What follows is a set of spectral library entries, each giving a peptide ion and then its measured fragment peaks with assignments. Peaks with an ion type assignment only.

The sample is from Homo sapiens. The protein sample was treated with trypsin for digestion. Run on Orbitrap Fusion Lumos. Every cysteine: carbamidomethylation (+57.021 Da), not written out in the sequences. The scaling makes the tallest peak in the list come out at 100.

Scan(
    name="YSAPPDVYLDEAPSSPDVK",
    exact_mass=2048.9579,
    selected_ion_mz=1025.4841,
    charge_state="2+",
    mz=[864.924,729.382,1320.648,800.409,1631.791,458.263,246.181,1044.495,304.131,929.453,310.139,233.092,1157.564],
    intensity=[100,69,52,45,38,33,31,28,27,27,27,20,19],
    label=["y(16)^2+","y(7)","y(12)","y(8)","y(15)","y(4)","y(2)","y(10)","b(3)-H2O","y(9)","int(PPD)","b(2)-H2O","y(11)"]
)
Certainty: confident, 99%

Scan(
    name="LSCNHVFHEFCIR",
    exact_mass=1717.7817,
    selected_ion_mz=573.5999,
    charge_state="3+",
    mz=[803.856,1008.470,803.355,724.347,861.402,595.305,201.123,536.241,1107.539,175.118,760.340,622.802,173.128,759.840,535.907,679.829,499.171,671.318,431.205,794.848,504.742,412.139,612.255,751.333,511.211,554.273],
    intensity=[100,97,73,60,45,41,34,34,33,31,30,29,29,28,26,20,20,19,17,15,14,13,12,11,11,11],
    label=["y(12)^2+ iso1","y(7)","y(12)^2+","y(5)","y(6)","y(4)","b(2)","y(12)^3+ iso1","y(8)","y(1)","y(11)^2+ iso1","y(9)^2+","a(2)","y(11)^2+","y(12)^3+","y(10)^2+","int(SCNH)","y(10)-NH3^2+","y(6)^2+","y(12)-NH3^2+","y(7)^2+","int(CNH)","b(5)","y(11)-NH3^2+","int(CNHV)","y(8)^2+"]
)
Certainty: confident, 99%

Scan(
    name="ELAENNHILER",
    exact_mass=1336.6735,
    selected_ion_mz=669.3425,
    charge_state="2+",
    mz=[215.137,660.328,1095.529,895.457,417.241,548.274,1024.497,175.117,530.320,667.378,243.131,304.158,781.422,808.357,201.085,296.159,539.764,512.758,503.752,225.121],
    intensity=[100,82,81,62,56,56,54,54,46,39,33,27,23,19,19,16,16,15,13,12],
    label=["a(2)","precursor-H2O^2+","y(9)","y(7)","y(3)","y(9)^2+","y(8)","y(1)","y(4)","y(5)","b(2)","y(2)","y(6)","b(7)","int(AE)","b(3)-H2O","y(9)-NH3^2+","y(8)^2+","y(8)-H2O^2+","b(2)-H2O"]
)
Certainty: confident, 99%

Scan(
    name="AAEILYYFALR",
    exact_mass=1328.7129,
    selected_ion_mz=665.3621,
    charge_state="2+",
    mz=[832.434,945.517,272.124,143.081,669.370,175.119,506.309,1058.602,385.209,120.080,357.212],
    intensity=[100,96,71,51,48,35,23,18,18,16,14],
    label=["y(6)","y(7)","b(3)","b(2)","y(5)","y(1)","y(4)","y(8)","b(4)","imm(F)","a(4)"]
)
Certainty: confident, 99%